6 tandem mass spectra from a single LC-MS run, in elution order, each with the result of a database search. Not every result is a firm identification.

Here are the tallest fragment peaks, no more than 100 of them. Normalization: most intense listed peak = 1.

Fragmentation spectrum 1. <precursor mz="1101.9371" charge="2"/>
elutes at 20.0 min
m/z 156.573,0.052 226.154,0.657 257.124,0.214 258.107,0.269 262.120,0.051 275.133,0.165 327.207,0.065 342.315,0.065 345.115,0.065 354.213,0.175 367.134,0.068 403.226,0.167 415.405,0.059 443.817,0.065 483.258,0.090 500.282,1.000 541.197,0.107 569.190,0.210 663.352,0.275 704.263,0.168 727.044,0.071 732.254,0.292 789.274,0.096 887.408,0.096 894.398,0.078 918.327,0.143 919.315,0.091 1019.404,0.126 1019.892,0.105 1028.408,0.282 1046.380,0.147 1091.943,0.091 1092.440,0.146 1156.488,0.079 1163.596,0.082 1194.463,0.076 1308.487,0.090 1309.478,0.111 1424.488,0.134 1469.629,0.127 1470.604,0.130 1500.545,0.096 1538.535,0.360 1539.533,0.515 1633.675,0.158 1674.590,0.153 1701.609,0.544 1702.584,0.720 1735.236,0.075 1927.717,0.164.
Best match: SDGGDHYGEQ(deam)FDDDYPKQQ isolated at M+1 (likely); alternatively SDGGDHYGEQFDDDYPKQQ isolated at M+2 (unlikely)
Ions assigned (first sequence):
m/z 275.133: y2 +QQ
m/z 403.226: y3 +K
m/z 500.282: y4 +P
m/z 663.352: y5 +Y
m/z 1470.604: y12
m/z 1633.675: y13 +Y
m/z 569.190: b6
m/z 732.254: b7 +Y
m/z 789.274: b8 +G
m/z 918.327: b9 +E
m/z 1309.478: b12 +Q(deam)FD
m/z 1424.488: b13 +D
m/z 1539.533: b14 +D
m/z 1702.584: b15 +Y
m/z 1927.717: b17 +PK
m/z 1028.408: b18^2 +Q
m/z 257.124: y2-H2O
m/z 258.107: y2-NH3
m/z 483.258: y4-NH3
m/z 1019.404: b18-H2O^2
m/z 1019.892: b18-NH3^2
m/z 541.197: a6
m/z 704.263: a7
m/z 1674.590: a15
m/z 1092.440: parent-H2O^2
m/z 226.154: internal PK
m/z 354.213: internal PKQ
m/z 367.134: internal GGDH

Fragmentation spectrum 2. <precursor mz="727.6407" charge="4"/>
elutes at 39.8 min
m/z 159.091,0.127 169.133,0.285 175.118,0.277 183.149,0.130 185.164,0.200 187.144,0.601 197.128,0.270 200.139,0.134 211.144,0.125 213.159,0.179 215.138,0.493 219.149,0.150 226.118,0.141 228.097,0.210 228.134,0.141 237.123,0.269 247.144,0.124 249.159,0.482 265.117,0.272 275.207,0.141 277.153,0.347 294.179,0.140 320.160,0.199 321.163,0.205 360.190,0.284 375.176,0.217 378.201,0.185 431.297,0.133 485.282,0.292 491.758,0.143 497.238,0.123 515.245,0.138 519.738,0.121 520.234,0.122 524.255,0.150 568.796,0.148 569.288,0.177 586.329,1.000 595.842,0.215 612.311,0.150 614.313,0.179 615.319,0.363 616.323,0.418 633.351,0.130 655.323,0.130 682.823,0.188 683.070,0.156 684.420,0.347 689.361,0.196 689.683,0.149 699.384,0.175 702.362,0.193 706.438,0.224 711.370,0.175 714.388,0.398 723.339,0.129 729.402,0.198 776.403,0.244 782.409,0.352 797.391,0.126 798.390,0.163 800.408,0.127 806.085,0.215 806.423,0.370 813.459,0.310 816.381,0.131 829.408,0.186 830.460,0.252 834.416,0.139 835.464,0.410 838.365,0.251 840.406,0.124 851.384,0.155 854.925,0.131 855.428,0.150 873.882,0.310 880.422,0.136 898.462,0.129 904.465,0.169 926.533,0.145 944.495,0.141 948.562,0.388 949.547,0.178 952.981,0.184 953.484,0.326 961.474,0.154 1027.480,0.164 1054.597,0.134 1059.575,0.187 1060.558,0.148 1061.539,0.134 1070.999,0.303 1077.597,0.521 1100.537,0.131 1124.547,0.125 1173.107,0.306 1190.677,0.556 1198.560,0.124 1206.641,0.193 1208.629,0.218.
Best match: ITYIAPAGHYSLNDTVLELEFQGVKK isolated at M+1 (probable)
Elemental formula: C134H208N32O40
Theoretical neutral mass: 2905.5226 Da
Cleavages seen: 11 of 25
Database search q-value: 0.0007
Residues the ladder does not order: I1-T2, P6-G8, H9-V16, E20-Q22, G23-V24
Ions assigned:
m/z 275.207: y2 +KK
m/z 431.297: y4 +GV
m/z 835.464: y7 +EFQ
m/z 948.562: y8 +L
m/z 1077.597: y9 +E
m/z 1190.677: y10 +L
m/z 595.842: y10^2
m/z 1060.558: y18^2
m/z 1173.107: y21^2 +PAG
m/z 782.409: y21^3
m/z 1208.629: y22^2 +A
m/z 806.085: y22^3
m/z 215.138: b2 +IT
m/z 378.201: b3 +Y
m/z 1059.575: y9-H2O
m/z 197.128: b2-H2O
m/z 360.190: b3-H2O
m/z 800.408: b15-H2O^2
m/z 187.144: a2
m/z 226.118: internal PAG
m/z 806.423: y22^3 isotope

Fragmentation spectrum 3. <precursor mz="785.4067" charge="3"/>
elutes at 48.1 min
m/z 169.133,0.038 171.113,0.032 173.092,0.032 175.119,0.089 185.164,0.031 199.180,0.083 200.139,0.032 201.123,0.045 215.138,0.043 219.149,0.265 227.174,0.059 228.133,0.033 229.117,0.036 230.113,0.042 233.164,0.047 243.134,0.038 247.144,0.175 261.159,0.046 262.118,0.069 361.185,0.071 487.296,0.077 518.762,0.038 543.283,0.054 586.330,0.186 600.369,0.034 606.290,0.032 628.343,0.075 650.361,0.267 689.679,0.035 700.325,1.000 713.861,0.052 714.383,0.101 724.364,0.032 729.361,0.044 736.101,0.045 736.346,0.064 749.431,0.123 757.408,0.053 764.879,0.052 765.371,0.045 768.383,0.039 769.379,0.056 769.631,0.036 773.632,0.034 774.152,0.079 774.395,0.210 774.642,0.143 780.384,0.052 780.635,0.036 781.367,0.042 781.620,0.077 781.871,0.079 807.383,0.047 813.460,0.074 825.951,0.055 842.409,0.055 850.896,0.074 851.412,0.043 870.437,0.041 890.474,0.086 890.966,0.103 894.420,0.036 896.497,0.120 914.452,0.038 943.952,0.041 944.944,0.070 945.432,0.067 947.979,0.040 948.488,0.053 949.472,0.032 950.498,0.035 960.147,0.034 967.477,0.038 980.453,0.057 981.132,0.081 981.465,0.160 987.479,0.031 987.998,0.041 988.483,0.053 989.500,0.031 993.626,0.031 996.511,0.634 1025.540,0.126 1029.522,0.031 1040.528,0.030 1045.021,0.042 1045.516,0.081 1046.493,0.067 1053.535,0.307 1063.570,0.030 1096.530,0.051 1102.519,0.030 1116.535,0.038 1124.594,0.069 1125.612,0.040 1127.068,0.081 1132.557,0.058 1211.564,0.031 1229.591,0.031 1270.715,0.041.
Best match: VFNPDEQREIVEFVYALQR isolated at M+2 (confident)
Elemental formula: C107H162N28O32
Theoretical neutral mass: 2351.1910 Da
Cleavages seen: 12 of 18
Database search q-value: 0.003
Residues the ladder does not order: Q7-V11, A16-Q18
Ions assigned:
m/z 175.119: y1 +R
m/z 487.296: y4 +ALQ
m/z 650.361: y5 +Y
m/z 749.431: y6 +V
m/z 896.497: y7 +F
m/z 1025.540: y8 +E
m/z 825.951: y13^2
m/z 890.474: y14^2 +E
m/z 947.979: y15^2 +D
m/z 996.511: y16^2 +P
m/z 1053.535: y17^2 +N
m/z 1127.068: y18^2 +F
m/z 247.144: b2 +VF
m/z 361.185: b3 +N
m/z 987.998: y16-NH3^2
m/z 1045.021: y17-NH3^2
m/z 1211.564: b10-NH3
m/z 606.290: b10-NH3^2
m/z 219.149: a2
m/z 948.488: y15^2 isotope
m/z 1045.516: y17-NH3^2 isotope

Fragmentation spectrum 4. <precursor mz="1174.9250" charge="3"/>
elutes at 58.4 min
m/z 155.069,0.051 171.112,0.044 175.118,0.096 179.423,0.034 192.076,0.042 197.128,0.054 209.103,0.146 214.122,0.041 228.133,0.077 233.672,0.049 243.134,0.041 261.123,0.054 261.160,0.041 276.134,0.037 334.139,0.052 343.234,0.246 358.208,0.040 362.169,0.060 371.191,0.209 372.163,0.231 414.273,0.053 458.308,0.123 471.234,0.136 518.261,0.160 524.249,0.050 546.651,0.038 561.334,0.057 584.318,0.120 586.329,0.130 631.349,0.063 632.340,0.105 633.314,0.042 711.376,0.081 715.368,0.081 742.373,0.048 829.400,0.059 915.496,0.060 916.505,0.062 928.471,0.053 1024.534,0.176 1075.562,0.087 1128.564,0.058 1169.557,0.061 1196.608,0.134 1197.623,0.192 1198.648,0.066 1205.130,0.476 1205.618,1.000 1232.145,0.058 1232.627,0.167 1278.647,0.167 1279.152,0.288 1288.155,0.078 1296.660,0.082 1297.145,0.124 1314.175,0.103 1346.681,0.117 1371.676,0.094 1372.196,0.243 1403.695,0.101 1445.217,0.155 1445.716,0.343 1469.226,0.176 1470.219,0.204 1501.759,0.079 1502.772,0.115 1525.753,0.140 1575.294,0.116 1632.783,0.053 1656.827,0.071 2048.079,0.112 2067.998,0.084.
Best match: LEQFIFDAFPYTPSTALFEVVREEEFAPVK isolated at M+3 (probable)
Elemental formula: C168H243N35O48
Theoretical neutral mass: 3518.7650 Da
Cleavages seen: 13 of 29
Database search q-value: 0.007
Residues the ladder does not order: L1-E2, F6-D7, P10-Y11, P13-S14, T15-E25, P28-K30
Ions assigned:
m/z 343.234: y3 +PVK
m/z 414.273: y4 +A
m/z 561.334: y5 +F
m/z 2048.079: y18
m/z 1024.534: y18^2
m/z 1205.130: y21^2 +PYT
m/z 1278.647: y22^2 +F
m/z 1314.175: y23^2 +A
m/z 1445.217: y25^2 +FD
m/z 1501.759: y26^2 +I
m/z 1575.294: y27^2 +F
m/z 243.134: b2 +LE
m/z 371.191: b3 +Q
m/z 518.261: b4 +F
m/z 631.349: b5 +I
m/z 1371.676: b11
m/z 1656.827: b14 +TPS
m/z 1196.608: y21-NH3^2
m/z 334.139: internal FDA
m/z 362.169: internal PYT
m/z 1279.152: y22^2 isotope
m/z 1445.716: y25^2 isotope

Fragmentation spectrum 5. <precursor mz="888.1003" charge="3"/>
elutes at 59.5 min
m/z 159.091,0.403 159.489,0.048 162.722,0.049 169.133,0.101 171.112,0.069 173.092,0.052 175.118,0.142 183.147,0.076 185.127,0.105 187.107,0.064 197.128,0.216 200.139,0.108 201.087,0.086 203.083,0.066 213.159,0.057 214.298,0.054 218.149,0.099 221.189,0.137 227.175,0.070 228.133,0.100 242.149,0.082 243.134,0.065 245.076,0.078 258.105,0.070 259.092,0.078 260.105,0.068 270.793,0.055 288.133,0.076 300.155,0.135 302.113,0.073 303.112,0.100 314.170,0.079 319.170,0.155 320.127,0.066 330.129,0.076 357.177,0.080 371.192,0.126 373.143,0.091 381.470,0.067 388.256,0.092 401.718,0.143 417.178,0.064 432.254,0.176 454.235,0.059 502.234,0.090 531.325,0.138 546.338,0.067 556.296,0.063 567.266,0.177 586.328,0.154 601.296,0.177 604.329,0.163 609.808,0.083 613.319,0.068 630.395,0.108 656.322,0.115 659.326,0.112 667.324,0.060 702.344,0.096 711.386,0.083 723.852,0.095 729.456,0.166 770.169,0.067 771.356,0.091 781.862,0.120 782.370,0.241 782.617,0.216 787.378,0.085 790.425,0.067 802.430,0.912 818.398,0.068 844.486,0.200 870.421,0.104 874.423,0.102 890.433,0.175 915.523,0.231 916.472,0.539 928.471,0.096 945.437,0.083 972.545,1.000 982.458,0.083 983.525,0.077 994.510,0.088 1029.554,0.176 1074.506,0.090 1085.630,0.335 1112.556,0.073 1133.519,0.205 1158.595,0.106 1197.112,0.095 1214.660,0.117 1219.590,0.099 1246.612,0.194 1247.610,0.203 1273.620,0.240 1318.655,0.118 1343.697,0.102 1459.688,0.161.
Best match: LADAMVTWIEAWDELNPTSEGLAK isolated at M+2 (probable)
Elemental formula: C119H182N28O39S
Theoretical neutral mass: 2659.2840 Da
Cleavages seen: 15 of 23
Residues the ladder does not order: L1-A2, W8-A11, P17-T18, S19-E20, G21-L22, A23-K24
Ions assigned:
m/z 218.149: y2 +AK
m/z 388.256: y4 +GL
m/z 604.329: y6 +SE
m/z 802.430: y8 +PT
m/z 401.718: y8^2
m/z 916.472: y9 +N
m/z 1029.554: y10 +L
m/z 1158.595: y11 +E
m/z 1273.620: y12 +D
m/z 1459.688: y13 +W
m/z 185.127: b2 +LA
m/z 300.155: b3 +D
m/z 371.192: b4 +A
m/z 502.234: b5 +M
m/z 601.296: b6 +V
m/z 702.344: b7 +T
m/z 200.139: y2-H2O
m/z 870.421: b8-H2O
m/z 1112.556: b10-H2O
m/z 242.149: internal GLA
m/z 258.105: internal ADA
m/z 314.170: internal IEA
m/z 357.177: internal ELN
m/z 417.178: internal DAMV
m/z 159.091: imm. W

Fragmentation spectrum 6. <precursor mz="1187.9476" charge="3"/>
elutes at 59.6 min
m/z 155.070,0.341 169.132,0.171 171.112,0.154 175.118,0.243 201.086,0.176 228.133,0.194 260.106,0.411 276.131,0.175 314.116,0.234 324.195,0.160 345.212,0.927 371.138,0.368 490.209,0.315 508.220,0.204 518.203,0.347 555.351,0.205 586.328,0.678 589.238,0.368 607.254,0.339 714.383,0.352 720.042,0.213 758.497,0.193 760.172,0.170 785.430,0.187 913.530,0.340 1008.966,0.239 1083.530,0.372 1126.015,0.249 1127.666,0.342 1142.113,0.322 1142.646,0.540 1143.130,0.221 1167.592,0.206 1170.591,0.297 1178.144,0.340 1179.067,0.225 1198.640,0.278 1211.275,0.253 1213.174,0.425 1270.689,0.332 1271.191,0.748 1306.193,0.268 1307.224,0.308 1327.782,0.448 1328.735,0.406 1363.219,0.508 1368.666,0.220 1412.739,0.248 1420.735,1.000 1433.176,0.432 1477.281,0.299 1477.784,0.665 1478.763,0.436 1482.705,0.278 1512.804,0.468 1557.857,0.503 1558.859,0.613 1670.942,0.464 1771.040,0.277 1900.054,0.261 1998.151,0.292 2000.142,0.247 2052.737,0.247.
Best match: EAMGFALDNADAAGEVVEVLTESLTLKETPIPTK isolated at M+2 (confident)
Elemental formula: C156H255N37O55S
Theoretical neutral mass: 3558.8015 Da
Cleavages seen: 17 of 33
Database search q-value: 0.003
Residues the ladder does not order: E1-A2, M3-F5, A12-V16, V17-V19, T21-E22, S23-L24, T25-L26, E28-T29, P30-I31, P32-K34
Ions assigned:
m/z 345.212: y3 +PTK
m/z 555.351: y5 +PI
m/z 785.430: y7 +ET
m/z 913.530: y8 +K
m/z 1127.666: y10 +TL
m/z 1327.782: y12 +SL
m/z 1557.857: y14 +TE
m/z 1670.942: y15 +L
m/z 1998.151: y18 +VEV
m/z 1213.174: y23^2
m/z 1270.689: y24^2 +D
m/z 1306.193: y25^2 +A
m/z 1363.219: y26^2 +N
m/z 1420.735: y27^2 +D
m/z 1477.281: y28^2 +L
m/z 1512.804: y29^2 +A
m/z 201.086: b2 +EA
m/z 607.254: b6
m/z 314.116: b3-H2O
m/z 371.138: b4-H2O
m/z 518.203: b5-H2O
m/z 589.238: b6-H2O
m/z 260.106: internal AMG
m/z 1271.191: y24^2 isotope
m/z 1477.784: y28^2 isotope
m/z 1558.859: y14 isotope

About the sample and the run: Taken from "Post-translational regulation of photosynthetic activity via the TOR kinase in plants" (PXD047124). The sample is from Nicotiana benthamiana. The study asks how TOR kinase regulates the chloroplast ppGpp synthase RSH3. Proteomic runs in Nicotiana benthamiana leaves test proximity labelling of proteins by TurboID-LST8 against a TurboID-YFP control (with or without co-expressed RSH3-GFP, 30 min or 2 h biotin). They also map phosphosites on immunoprecipitated RSH3 N-terminal region-GFP after TOR inhibition with AZD-8055 or a mock control. The sample: material: leaf; treatment: vehicle (DMSO). The sample was digested using trypsin. The fragmentation method was HCD, and the measurements were made on Q Exactive.